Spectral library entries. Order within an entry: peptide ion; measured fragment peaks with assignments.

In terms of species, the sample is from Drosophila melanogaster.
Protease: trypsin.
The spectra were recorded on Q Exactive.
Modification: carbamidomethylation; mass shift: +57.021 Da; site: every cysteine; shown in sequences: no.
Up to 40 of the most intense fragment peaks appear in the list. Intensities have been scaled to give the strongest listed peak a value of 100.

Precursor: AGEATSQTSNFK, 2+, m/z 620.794
101.071: 17 a2 | 102.055: 80 immonium E | 127.039: 7 | 129.066: 72 b2 | 129.102: 13 y1-H2O | 130.049: 10
130.086: 7 y1-NH3 | 145.050: 7 | 147.112: 15 y1 | 155.081: 8 int(AT-H2O) | 159.077: 10 int(GE-CO) | 173.092: 19 int(AT)
187.071: 32 int(GE) | 201.087: 35 int(EA) | 216.098: 7 int(SQ) | 230.113: 13 a3 | 240.098: 9 b3-H2O | 258.108: 100 b3
294.181: 21 y2 | 301.151: 11 a4 | 329.144: 21 b4 | 408.222: 22 y3 | 412.180: 7 b5-H2O | 495.256: 32 y4
576.265: 10 y11-H2O++ | 596.305: 49 y5 | 602.776: 7 | 611.796: 13 precursor-H2O++ | 706.341: 7 y6-H2O | 707.335: 11 y6-NH3
724.359: 25 y6 | 794.368: 13 y7-NH3 | 811.394: 93 y7 | 894.435: 11 y8-H2O | 895.407: 11 y8-NH3 | 912.442: 97 y8
965.462: 10 y9-H2O | 981.459: 7 | 983.484: 46 y9 | 1054.009: 7
How sure: firm, 99%

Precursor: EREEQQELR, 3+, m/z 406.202
84.045: 100 immonium E-H2O | 84.081: 44 | 86.097: 42 immonium L/I | 101.071: 19 immonium Q | 102.055: 21 a1 | 110.072: 60
129.066: 7 | 129.102: 39 | 130.086: 9 | 136.075: 9 | 147.113: 20 | 158.092: 8 y1-NH3
175.119: 45 y1 | 200.139: 9 | 231.607: 12 | 239.971: 7 | 241.082: 8 | 252.110: 9
253.093: 7 | 254.611: 7 | 268.139: 16 b2-H2O | 271.177: 7 y2-NH3 | 287.125: 28 | 288.203: 47 y2
342.641: 8 | 379.172: 11 | 397.182: 12 b3-H2O | 399.234: 10 y3-H2O | 417.245: 36 y3 | 510.264: 11
526.226: 10 b4-H2O | 528.279: 20 y4-NH3 | 544.238: 19 b4 | 545.309: 20 y4 | 558.335: 6 | 561.264: 13
621.298: 6 | 639.310: 7 | 672.289: 8 b5 | 673.370: 12 y5
How sure: firm, 99%

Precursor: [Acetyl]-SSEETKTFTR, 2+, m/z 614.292
85.011: 5 | 85.029: 8 | 86.097: 7 | 92.017: 9 | 99.044: 5 | 102.056: 7 a1
129.102: 12 | 145.050: 9 | 147.113: 8 | 160.043: 7 | 167.020: 8 | 175.119: 13 y1
176.020: 5 | 178.053: 28 | 199.072: 8 b2-H2O | 207.027: 6 | 210.025: 51 | 212.022: 9
217.084: 8 b2 | 221.962: 5 | 239.971: 100 | 246.181: 11 | 256.094: 9 | 257.982: 31
328.115: 7 b3-H2O | 341.182: 6 | 346.126: 9 b3 | 354.215: 7 | 369.176: 24 | 423.236: 5 y3
524.287: 9 y4 | 549.776: 6 y9++ | 570.336: 55 | 596.355: 8 | 597.339: 6 | 605.295: 9 precursor-H2O++
652.381: 7 y5 | 664.380: 7 | 753.424: 15 y6 | 882.468: 12 y7
How sure: good, 90%